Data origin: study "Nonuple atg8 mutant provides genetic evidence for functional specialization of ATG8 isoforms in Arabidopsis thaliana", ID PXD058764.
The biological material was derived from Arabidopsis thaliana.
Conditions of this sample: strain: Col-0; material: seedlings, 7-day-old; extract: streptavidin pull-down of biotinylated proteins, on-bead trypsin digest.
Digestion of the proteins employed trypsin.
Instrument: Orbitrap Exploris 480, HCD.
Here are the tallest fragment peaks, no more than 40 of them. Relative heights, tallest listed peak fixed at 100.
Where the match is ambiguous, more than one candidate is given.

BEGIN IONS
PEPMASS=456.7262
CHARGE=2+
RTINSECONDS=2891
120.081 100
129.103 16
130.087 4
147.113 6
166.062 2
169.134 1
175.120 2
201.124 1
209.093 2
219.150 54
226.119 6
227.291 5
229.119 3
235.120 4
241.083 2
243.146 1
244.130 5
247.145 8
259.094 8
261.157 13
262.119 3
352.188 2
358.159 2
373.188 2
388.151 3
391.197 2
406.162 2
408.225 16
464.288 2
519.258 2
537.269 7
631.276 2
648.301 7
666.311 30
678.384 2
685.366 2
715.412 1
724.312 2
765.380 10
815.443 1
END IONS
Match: FVEEFNK - high
PTMs: none
Calculated monoisotopic mass: 911.4389 Da
Intensity explained: 89%
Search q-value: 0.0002
Precursor neutral mass: 911.438 Da
Order not shown by the fragments: none
What each peak is: [(147.113, "y1"), (261.157, "y2"), (408.225, "y3"), (537.269, "y4"), (666.311, "y5"), (765.380, "y6"), (247.145, "b2"), (129.103, "y1-18"), (130.087, "y1-17"), (243.146, "y2-18"), (244.130, "y2-17"), (391.197, "y3-17"), (519.258, "y4-18"), (648.301, "y5-18"), (219.150, "a2"), (201.124, "int(VE-28)"), (229.119, "int(VE)"), (241.083, "int(EE-18)"), (259.094, "int(EE)"), (262.119, "int(FN)"), (358.159, "int(VEE)"), (388.151, "int(EEF-18)"), (406.162, "int(EEF)"), (120.081, "imm F")]